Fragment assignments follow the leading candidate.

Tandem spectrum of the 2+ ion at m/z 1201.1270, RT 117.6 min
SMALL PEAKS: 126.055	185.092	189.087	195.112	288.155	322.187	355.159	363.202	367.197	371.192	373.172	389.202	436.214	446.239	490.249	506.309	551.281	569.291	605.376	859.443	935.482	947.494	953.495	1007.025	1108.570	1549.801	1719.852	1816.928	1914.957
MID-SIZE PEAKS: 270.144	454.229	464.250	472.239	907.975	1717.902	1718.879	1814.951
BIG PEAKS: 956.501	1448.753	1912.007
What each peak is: {"956.501": "y_18++", "1912.007": "y_18", "1448.753": "y_13", "907.975": "y_17++", "1814.951": "y_17", "472.239": "b_5-H2O", "464.250": "internal-PPPAT", "270.144": "b_3-H2O", "1717.902": "y_16", "1549.801": "y_14", "371.192": "b_4-H2O", "363.202": "internal-PPPA", "947.494": "y_18-H2O++", "569.291": "b_6-H2O", "1007.025": "y_19++", "859.443": "y_16++", "389.202": "b_4", "953.495": "b_10", "288.155": "b_3", "490.249": "b_5", "935.482": "b_10-H2O", "195.112": "internal-PP", "1108.570": "y_9", "367.197": "internal-PPAT", "189.087": "b_2", "322.187": "y_2", "506.309": "y_4", "605.376": "y_5"}
Peptide: TSVTTPPPATPATASTWEVAIFR (confidence 0.99)
Modifications: none
Formula: C109H169N27O34
Precursor error: +2.9 ppm
Explained intensity: 85%
Backbone bonds with an ion: 12 of 22
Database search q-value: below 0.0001
Species: Rhizobium johnstonii
Observed mass: 2400.239 Da

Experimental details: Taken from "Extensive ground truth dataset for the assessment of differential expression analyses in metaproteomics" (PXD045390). enzyme=trypsin. The instrument was Orbitrap Exploris 480, and the fragmentation method was HCD.